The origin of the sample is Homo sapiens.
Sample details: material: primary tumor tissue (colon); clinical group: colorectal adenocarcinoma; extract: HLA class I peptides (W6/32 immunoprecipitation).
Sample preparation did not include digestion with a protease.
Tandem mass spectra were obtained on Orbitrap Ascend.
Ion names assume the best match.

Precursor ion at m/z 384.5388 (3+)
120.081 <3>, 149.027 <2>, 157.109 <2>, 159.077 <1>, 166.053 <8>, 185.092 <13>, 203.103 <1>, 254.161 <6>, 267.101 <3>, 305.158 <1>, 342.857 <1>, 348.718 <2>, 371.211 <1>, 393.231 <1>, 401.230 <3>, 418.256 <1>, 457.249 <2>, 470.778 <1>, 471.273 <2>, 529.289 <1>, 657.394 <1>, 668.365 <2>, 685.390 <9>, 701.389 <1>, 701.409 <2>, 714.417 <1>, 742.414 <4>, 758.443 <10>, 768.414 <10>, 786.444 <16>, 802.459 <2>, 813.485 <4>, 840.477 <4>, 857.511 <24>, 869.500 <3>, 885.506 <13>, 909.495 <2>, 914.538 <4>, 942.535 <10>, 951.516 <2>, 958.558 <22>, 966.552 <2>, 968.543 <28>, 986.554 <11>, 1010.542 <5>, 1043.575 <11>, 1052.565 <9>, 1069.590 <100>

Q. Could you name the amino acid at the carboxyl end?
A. Methionine (M).

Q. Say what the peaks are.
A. 120.081 -> Imm-F | 166.053 -> y1 | 203.103 -> y2-64 | 254.161 -> b2 | 267.101 -> y2 | 401.230 -> b3 | 529.289 -> b4 | 657.394 -> a5 | 668.365 -> b5-17 | 685.390 -> b5 | 758.443 -> a6 | 786.444 -> b6 | 857.511 -> a7 | 885.506 -> b7 | 958.558 -> a8 | 968.543 -> b8-18 | 986.554 -> b8

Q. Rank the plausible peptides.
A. RPFQRTVTM(ox)
Certainty: 99%

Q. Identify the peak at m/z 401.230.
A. m/z 401.230 = b3; the first 3 residues (RPF), charge 1+.

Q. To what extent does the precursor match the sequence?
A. theoretical_mz=384.5378; error=+2.5 ppm.

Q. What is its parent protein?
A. Syntenin-2 (SDCBP2, Q9H190), residues 187 to 195.